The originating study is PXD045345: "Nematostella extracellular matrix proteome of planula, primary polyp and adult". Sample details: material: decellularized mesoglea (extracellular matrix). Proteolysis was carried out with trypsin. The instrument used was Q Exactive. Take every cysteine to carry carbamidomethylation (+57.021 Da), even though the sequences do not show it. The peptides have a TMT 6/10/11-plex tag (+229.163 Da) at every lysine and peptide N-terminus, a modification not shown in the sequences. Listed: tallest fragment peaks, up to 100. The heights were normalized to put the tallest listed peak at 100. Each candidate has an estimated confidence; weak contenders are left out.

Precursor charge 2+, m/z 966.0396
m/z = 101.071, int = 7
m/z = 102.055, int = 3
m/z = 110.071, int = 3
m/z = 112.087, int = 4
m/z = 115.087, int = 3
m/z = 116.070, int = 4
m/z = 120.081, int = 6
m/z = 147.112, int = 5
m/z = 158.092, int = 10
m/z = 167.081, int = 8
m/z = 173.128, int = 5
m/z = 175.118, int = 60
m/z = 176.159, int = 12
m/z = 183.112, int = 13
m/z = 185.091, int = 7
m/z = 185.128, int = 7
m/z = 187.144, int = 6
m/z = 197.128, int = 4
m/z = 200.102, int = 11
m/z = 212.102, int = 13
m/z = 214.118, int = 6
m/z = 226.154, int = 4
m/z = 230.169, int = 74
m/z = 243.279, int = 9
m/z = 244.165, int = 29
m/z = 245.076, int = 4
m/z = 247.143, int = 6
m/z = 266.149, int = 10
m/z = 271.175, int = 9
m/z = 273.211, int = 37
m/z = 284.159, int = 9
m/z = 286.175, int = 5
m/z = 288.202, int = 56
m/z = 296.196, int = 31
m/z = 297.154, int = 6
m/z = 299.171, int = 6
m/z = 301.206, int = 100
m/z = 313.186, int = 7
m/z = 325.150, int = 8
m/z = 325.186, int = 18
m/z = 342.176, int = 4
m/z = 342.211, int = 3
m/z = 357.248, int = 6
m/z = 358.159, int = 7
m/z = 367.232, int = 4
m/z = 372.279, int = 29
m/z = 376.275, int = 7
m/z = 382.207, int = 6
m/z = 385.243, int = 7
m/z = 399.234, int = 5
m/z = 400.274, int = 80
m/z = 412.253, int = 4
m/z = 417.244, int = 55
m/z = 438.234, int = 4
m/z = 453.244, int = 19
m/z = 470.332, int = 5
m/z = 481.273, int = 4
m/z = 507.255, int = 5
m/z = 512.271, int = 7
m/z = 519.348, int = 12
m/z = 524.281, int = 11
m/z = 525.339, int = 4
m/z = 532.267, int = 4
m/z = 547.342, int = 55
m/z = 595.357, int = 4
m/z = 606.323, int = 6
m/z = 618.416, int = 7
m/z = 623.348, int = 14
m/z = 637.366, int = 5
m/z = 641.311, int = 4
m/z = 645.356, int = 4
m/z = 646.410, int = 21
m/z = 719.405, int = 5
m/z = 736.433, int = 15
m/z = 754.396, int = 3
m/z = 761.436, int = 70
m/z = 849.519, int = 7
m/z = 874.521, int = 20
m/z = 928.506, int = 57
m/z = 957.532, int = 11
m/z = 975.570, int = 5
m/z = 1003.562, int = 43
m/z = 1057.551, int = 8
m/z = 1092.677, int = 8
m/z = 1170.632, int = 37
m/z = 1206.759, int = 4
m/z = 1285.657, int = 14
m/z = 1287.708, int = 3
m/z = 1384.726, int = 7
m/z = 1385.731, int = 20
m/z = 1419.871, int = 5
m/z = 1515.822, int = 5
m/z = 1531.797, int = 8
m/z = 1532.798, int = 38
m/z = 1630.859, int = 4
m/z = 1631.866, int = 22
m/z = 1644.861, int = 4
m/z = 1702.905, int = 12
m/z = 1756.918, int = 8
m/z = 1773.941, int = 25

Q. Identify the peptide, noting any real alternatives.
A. AVFVDLEPSVIDEIR
Confidence in the match: 0.99
Lower-ranked matches: nothing close

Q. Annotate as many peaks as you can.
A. 175.118 y1, 288.202 y2, 417.244 y3, 532.267 y4, 645.356 y5, 928.506 y8, 1057.551 y9, 1170.632 y10, 1285.657 y11, 1384.726 y12, 1531.797 y13, 1630.859 y14, 301.206 b1, 400.274 b2, 547.342 b3, 646.410 b4, 761.436 b5, 874.521 b6, 1003.562 b7, 158.092 y1-17, 271.175 y2-17, 399.234 y3-18, 273.211 a1, 372.279 a2, 519.348 a3, 618.416 a4, 975.570 a7, 167.081 int PS-18, 185.091 int PS, 245.076 int DE, 247.143 int VF, 266.149 int PSV-18, 284.159 int PSV, 358.159 int DLE, 512.271 int PSVID, 641.311 int PSVIDE, 102.055 imm(E), 112.087 imm(R-17), 120.081 imm(F), 230.169 intact tag

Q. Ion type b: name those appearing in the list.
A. b1, b2, b3, b4, b5, b6 and b7.